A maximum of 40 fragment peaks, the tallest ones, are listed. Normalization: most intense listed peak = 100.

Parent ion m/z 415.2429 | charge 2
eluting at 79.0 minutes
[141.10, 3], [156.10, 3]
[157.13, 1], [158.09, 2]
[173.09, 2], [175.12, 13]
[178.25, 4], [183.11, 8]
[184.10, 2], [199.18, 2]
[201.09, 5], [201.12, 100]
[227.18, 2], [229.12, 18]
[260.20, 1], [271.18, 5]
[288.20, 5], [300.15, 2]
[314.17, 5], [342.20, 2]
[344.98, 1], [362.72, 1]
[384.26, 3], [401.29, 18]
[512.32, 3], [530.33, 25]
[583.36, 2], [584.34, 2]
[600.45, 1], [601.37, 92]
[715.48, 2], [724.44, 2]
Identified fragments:
m/z 175.12: y1+ +R
m/z 288.20: y2+ +L
m/z 401.29: y3+ +L
m/z 530.33: y4+ +E
m/z 601.37: y5+ +A
m/z 229.12: b2+ +DL
m/z 300.15: b3+ +A
m/z 158.09: y1-NH3+
m/z 271.18: y2-NH3+
m/z 384.26: y3-NH3+
m/z 512.32: y4-H2O+
m/z 583.36: y5-H2O+
m/z 584.34: y5-NH3+
m/z 201.12: a2+
m/z 173.09: int. AE-CO
m/z 199.18: int. LL-CO
m/z 201.09: int. AE
m/z 227.18: int. LL
m/z 314.17: int. LAE
Sequence: DLAELLR [firm]
Calculated monoisotopic mass: 828.4705 Da
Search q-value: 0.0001
Precursor neutral mass: 828.471 Da

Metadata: The specimen is from Moorella thermoacetica ATCC 39073. Conditions of this sample: strain: ATCC 39073. Enzyme: trypsin. Instrument: Orbitrap Fusion Lumos, HCD.